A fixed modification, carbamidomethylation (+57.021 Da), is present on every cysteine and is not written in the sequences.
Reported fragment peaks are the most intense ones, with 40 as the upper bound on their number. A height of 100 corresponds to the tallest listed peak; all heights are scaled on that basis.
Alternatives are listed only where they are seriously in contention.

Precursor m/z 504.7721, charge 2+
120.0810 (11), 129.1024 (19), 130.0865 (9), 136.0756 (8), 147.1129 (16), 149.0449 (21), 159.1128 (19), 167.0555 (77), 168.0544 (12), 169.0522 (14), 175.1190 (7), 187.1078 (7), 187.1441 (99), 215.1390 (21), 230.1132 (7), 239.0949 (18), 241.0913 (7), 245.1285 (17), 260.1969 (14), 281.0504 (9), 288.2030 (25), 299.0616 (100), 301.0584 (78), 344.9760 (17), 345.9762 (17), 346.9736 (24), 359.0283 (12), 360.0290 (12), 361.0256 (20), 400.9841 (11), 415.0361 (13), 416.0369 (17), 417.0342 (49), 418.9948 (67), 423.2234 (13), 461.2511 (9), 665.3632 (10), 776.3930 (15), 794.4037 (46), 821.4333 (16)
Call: TLEK[+114.0429]FEK (uncertain, 50%) / TIEK[+114.0429]FEK (uncertain, 50%)
Mass alone cannot separate the I and L versions.
Observed mass: 1007.530 Da
Ions assigned (best match): imm F = 120.0810, y1-H2O+ = 129.1024, y1-NH3+ = 130.0865, y1+ = 147.1129, a2+ = 187.1441, b2+ = 215.1390, y3+ = 423.2234, y4+ = 665.3632, y5-H2O+ = 776.3930, y5+ = 794.4037

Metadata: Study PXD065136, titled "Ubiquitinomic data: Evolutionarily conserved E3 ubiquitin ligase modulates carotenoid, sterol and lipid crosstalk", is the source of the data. Organism(s): Phaffia rhodozyma. Sample details: strain: CBS 6938; genotype: wild type; material: cells; time: 12 h culture; extract: K-ε-GG ubiquitin remnant peptide enrichment. Cleaved with trypsin. Instrument: Q Exactive HF-X, HCD.